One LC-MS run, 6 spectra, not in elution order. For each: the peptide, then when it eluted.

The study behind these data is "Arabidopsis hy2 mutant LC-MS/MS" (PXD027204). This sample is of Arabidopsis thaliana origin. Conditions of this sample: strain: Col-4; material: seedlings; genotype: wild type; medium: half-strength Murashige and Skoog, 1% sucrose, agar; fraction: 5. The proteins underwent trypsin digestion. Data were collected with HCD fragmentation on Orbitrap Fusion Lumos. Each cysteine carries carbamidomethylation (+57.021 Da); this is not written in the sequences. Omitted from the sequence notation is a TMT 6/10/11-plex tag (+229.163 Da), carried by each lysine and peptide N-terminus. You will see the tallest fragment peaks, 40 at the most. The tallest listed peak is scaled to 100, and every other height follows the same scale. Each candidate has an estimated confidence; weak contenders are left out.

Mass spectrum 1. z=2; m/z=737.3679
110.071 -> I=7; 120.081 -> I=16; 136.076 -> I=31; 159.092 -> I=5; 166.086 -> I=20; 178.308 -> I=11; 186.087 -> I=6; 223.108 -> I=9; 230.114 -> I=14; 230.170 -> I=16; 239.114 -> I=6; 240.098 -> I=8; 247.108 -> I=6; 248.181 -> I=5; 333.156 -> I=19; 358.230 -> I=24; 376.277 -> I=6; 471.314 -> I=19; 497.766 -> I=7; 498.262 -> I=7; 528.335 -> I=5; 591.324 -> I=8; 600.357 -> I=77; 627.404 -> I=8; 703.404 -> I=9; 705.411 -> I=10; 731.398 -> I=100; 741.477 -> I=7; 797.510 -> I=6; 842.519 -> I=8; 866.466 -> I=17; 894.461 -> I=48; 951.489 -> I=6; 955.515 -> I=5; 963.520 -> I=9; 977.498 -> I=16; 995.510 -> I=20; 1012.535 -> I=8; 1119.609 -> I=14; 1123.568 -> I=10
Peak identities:
166.086,y1
223.108,y2
358.230,b1
471.314,b2
600.357,b3
731.398,b4
894.461,b5
995.510,b6
1123.568,b7
333.156,y3-H2O
977.498,b6-H2O
703.404,a4
866.466,a5
186.087,int QG
230.114,int TQ
120.081,imm F
136.076,imm Y
230.170,intact tag
Match: QIEMYTQQGF
Certainty: 0.99
RT: 79.6 min

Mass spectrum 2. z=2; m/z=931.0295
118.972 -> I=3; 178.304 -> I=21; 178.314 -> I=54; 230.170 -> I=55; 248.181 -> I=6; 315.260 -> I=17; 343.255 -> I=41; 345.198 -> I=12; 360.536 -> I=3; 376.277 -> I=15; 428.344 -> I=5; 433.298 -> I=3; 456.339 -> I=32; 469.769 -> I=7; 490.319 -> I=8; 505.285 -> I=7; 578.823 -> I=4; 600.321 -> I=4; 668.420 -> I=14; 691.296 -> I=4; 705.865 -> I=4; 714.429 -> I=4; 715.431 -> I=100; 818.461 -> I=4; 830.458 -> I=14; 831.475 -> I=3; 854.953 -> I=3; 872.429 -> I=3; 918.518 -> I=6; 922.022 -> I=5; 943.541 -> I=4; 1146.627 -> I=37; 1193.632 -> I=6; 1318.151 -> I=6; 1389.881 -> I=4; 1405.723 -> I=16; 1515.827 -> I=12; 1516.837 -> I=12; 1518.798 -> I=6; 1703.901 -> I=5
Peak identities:
376.277,y1
490.319,y2
715.431,y4
830.458,y5
943.541,y6
1193.632,y8
1405.723,y10
1518.798,y11
343.255,b1
456.339,b2
668.420,b4
918.518,b6
1146.627,b8
315.260,a1
428.344,a2
922.022,precursor-H2O²⁺
691.296,int PDSYID
230.170,intact tag
Match: ILPDSYIDPQNK
Certainty: 0.99
RT: 79.8 min

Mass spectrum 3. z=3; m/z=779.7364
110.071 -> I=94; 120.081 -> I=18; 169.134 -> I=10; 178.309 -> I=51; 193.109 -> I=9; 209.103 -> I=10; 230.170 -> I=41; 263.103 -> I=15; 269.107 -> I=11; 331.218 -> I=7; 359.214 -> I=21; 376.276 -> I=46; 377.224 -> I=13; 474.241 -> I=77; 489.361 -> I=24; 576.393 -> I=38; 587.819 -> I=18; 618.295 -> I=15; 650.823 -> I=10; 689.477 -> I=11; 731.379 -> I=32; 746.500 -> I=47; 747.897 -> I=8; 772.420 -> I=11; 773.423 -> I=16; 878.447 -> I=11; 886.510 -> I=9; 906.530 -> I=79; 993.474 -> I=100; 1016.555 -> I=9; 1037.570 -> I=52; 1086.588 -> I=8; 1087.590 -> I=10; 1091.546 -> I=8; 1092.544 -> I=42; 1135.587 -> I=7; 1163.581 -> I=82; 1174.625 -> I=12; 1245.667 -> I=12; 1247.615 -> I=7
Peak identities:
376.276,y1
489.361,y2
576.393,y3
689.477,y4
746.500,y5
906.530,y6
1037.570,y7
1174.625,y8
587.819,y8²⁺
1245.667,y9
359.214,b1
474.241,b2
618.295,b4
731.379,b5
878.447,b6
993.474,b7
1092.544,b8
1163.581,b9
650.823,b10²⁺
331.218,a1
1135.587,a9
209.103,int AH
263.103,int FD
269.107,int HM
110.071,imm H
120.081,imm F
230.170,intact tag
Match: EN[+0.9840]GSLFDVAHMCGLSLK
Certainty: 0.99
RT: 95.0 min

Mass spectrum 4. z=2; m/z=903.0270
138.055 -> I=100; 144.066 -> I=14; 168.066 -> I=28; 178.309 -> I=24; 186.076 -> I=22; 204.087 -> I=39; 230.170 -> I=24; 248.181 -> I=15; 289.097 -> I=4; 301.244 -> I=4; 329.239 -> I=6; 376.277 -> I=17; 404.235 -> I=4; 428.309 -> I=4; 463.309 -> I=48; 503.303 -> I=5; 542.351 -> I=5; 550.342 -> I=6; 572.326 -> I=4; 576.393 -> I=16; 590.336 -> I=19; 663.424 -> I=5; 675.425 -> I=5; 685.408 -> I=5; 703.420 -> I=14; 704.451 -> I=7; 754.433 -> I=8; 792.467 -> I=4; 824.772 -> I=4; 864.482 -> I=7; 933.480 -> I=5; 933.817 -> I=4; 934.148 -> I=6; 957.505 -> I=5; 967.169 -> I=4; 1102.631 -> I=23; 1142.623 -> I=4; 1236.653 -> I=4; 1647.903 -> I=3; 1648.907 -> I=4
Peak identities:
376.277,y1
463.309,y2
550.342,y3
663.424,y4
792.467,y5
1102.631,y8
404.235,b2
503.303,b3
590.336,b4
703.420,b5
1142.623,b9
572.326,b4-H2O
685.408,b5-H2O
675.425,a5
230.170,intact tag
Match: SSVSLPNVEISSK
Certainty: 0.99
RT: 70.9 min

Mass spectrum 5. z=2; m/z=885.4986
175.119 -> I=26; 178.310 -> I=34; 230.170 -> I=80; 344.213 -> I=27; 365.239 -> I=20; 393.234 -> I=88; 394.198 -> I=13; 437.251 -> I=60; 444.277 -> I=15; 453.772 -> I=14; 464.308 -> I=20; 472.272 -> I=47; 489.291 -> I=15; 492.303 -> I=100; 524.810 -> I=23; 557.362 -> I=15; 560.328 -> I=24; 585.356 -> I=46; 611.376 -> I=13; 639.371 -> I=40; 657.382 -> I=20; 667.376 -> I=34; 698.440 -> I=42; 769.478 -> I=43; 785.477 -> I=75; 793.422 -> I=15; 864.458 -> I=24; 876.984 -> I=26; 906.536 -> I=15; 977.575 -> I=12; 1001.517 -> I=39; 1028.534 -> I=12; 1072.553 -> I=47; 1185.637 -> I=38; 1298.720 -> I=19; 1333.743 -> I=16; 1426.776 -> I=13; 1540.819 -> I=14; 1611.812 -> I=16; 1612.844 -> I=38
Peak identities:
175.119,y1
437.251,y3
793.422,y7
864.458,y8
1001.517,y9
1072.553,y10
1185.637,y11
1298.720,y12
1426.776,y13
344.213,b1
472.272,b2
585.356,b3
698.440,b4
769.478,b5
906.536,b6
977.575,b7
489.291,b7²⁺
524.810,b8²⁺
560.328,b9²⁺
1333.743,b11
667.376,b11²⁺
444.277,a2
557.362,a3
876.984,precursor-NH3²⁺
230.170,intact tag
Match: NQLLAHAAAVDVYR
Certainty: 0.99
RT: 65.3 min

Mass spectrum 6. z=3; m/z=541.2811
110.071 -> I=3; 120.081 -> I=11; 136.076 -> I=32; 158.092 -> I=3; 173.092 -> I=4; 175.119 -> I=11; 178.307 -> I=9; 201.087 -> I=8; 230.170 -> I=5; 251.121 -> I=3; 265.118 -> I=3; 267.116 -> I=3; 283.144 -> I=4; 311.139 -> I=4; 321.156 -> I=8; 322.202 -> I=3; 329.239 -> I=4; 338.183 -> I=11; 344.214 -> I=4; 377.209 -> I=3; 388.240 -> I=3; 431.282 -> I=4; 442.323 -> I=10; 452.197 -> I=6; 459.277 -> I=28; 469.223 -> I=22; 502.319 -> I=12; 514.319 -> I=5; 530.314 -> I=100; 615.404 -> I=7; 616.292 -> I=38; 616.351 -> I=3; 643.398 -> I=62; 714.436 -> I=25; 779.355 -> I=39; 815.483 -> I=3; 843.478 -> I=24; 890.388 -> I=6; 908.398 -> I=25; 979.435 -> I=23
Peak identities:
175.119,y1
338.183,y2
469.223,y3
616.292,y4
779.355,y5
908.398,y6
979.435,y7
388.240,b2
459.277,b3
530.314,b4
643.398,b5
714.436,b6
843.478,b7
158.092,y1-NH3
321.156,y2-NH3
452.197,y3-NH3
890.388,y6-H2O
431.282,a3
502.319,a4
615.404,a5
815.483,a7
173.092,int AE-CO
201.087,int AE
283.144,int YF-CO
311.139,int YF
120.081,imm F
136.076,imm Y
230.170,intact tag
Match: TGAALAEYFMYR
Certainty: 0.99
RT: 94.3 min